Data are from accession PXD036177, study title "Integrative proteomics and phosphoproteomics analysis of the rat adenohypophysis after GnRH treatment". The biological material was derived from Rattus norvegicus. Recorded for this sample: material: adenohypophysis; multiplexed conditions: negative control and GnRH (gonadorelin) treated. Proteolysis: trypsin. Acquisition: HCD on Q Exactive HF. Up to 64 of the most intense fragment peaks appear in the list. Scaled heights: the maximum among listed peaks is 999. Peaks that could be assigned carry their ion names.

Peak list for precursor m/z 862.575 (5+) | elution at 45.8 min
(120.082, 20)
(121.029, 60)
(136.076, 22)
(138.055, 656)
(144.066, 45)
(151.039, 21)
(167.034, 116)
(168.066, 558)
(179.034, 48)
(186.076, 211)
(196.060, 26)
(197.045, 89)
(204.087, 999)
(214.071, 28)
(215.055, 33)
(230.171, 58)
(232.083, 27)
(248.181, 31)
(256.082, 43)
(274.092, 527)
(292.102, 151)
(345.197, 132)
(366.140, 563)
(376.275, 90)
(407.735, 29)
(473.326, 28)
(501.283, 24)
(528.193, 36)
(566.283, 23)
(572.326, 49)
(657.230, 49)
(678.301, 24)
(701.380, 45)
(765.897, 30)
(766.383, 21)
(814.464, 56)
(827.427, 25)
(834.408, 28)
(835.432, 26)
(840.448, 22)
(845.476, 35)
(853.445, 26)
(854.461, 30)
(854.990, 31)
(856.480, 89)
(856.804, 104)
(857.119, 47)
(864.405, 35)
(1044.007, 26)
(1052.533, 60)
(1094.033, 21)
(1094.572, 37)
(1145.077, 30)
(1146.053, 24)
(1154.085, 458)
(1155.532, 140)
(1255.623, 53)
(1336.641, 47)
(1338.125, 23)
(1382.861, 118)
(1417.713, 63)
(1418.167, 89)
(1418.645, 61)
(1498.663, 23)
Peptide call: no peptide assigned
Precursor neutral mass: 4307.839 Da